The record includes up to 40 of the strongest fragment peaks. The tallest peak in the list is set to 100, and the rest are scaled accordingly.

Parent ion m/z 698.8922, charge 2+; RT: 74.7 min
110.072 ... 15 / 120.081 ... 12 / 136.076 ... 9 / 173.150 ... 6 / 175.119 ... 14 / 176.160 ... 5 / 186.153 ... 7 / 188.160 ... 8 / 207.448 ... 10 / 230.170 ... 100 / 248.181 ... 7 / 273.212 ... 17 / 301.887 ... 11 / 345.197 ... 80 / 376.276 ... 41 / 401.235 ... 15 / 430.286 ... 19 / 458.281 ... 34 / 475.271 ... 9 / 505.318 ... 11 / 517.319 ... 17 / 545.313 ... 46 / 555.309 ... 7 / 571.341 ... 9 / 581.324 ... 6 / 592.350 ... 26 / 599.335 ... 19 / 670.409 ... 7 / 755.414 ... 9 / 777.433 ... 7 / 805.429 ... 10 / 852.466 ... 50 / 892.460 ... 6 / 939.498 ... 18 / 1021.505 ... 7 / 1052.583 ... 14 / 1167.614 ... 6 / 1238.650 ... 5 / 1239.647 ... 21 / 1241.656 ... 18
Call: (+229.16)-DLSPYSEK(+229.16) - 99%
Formula: C57[13C]8H103N11[15N]2O20; Precursor error: +3.4 ppm; Matched intensity: 68%; Bonds covered: 7 of 7; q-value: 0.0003; Protein: Nesprin-1 (Syne1, Q6ZWR6); Protein positions: 3030-3037; Observed mass: 1395.770 Da
Marked peaks: 136.076 -> imm. Y | 230.170 -> cleaved tag | 345.197 -> b(1) | 376.276 -> y(1) | 430.286 -> a(2) | 458.281 -> b(2) | 505.318 -> y(2) | 517.319 -> a(3) | 545.313 -> b(3) | 592.350 -> y(3) | 755.414 -> y(4) | 777.433 -> a(5) | 805.429 -> b(5) | 852.466 -> y(5) | 892.460 -> b(6) | 939.498 -> y(6) | 1021.505 -> b(7) | 1052.583 -> y(7)

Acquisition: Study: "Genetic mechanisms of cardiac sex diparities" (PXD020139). In terms of species, the sample is from Mus musculus. The sample: material: heart; mixed conditions: sexes and strains or genotypes in one TMT set; fraction: 3. Digestion protease: trypsin. Instrument: Q Exactive HF (fragmentation by HCD).